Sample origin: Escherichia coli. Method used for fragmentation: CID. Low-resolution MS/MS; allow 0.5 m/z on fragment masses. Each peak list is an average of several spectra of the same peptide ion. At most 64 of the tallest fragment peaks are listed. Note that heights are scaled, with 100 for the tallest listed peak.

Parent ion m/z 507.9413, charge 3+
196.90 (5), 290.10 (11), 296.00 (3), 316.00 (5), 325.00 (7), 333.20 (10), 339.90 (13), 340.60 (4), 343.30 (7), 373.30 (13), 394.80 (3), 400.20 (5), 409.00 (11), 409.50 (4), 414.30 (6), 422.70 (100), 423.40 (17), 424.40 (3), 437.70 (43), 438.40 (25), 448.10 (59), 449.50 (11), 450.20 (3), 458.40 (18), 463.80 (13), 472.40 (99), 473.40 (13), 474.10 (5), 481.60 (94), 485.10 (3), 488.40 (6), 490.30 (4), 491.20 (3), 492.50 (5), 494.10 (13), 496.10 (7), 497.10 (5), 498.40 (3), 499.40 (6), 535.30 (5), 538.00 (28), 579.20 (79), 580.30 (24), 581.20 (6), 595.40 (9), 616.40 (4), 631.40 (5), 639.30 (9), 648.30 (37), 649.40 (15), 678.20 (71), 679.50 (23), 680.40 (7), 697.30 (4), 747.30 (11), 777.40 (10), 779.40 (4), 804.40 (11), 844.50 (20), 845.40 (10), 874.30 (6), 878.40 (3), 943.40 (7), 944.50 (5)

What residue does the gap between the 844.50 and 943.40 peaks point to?
The gap is 98.90, which matches valine (V), residue mass 99.07.

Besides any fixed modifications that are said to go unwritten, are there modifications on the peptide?
No, none.

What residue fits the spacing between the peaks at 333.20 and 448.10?
The peaks are 114.90 apart, matching aspartate (D) with residue mass 115.03.

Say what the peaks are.
333.20 y3 +SAR | 448.10 y4 +D | 579.20 y5 +M | 290.10 y5^2 | 678.20 y6 +V | 339.90 y6^2 | 777.40 y7 +V | 874.30 y8 +P | 437.70 y8^2 | 494.10 y9^2 +I | 697.30 y12^2 +KYD | 535.30 b4 | 648.30 b5 +I | 373.30 b6^2 +P | 844.50 b7 +V | 422.70 b7^2 | 943.40 b8 +V | 472.40 b8^2 | 538.00 b9^2 +M | 595.40 b10^2 +D | 639.30 b11^2 +S | 580.30 y5 13C | 649.40 b5 13C | 845.40 b7 13C | 944.50 b8 13C

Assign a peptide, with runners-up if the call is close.
KKYDIPVVMDSAR [very strong, 99%]

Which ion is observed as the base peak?
m/z 422.70 is b7^2: the first 7 residues (KKYDIPV), charge 2+.